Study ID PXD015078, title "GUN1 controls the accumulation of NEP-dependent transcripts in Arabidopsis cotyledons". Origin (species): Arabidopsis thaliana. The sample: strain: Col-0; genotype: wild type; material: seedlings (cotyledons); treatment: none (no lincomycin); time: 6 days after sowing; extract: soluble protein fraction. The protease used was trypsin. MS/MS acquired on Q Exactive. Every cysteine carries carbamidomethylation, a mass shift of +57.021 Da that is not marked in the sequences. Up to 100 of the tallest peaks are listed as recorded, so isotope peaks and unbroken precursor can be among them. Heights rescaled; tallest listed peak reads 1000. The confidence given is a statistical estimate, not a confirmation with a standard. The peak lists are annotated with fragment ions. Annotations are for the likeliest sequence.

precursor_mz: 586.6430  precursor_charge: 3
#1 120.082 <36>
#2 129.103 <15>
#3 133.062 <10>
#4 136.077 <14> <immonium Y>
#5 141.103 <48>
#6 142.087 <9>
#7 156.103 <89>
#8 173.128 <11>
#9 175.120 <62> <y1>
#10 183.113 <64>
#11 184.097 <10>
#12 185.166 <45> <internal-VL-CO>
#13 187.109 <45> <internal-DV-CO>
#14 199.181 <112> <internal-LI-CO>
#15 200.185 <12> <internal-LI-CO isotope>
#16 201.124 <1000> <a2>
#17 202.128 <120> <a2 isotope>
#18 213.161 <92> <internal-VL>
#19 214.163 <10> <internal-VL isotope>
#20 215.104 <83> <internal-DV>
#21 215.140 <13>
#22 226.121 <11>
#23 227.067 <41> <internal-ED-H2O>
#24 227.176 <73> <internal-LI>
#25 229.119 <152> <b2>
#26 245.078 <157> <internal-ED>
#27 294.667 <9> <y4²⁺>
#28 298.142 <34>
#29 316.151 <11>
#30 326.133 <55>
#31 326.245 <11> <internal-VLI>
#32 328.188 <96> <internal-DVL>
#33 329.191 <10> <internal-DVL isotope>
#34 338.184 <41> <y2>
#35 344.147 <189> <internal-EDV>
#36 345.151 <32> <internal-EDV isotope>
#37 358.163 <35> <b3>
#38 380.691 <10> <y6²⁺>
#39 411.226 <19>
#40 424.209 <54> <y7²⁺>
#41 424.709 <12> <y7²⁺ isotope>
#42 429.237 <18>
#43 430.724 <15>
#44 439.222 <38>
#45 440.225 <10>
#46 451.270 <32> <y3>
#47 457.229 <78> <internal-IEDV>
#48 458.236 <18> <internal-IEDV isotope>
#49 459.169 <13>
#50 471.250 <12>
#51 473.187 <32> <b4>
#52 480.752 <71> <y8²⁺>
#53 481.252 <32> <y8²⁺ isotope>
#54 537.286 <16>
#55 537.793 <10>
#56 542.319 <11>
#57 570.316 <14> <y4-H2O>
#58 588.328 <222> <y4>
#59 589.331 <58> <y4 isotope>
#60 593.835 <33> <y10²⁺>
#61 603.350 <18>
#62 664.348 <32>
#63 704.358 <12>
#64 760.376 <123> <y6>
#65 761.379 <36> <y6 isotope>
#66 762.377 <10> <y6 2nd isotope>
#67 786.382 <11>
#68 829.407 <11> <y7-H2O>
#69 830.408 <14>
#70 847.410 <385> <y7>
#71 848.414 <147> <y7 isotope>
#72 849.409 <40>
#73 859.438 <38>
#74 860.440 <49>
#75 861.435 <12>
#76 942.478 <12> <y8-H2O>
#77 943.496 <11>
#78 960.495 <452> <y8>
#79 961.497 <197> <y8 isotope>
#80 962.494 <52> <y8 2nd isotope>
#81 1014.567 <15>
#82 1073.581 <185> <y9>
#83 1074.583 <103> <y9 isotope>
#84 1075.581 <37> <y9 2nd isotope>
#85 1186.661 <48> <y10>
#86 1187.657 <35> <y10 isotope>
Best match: DIEDVLILSGDHLYR (prob. 99%)
Molecular formula: C78H124N20O26; Calculated monoisotopic mass: 1756.8996 Da; Error: +4.3 ppm; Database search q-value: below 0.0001; Measured neutral mass: 1756.907 Da; Order taken from the database: D1-I2, G10-D11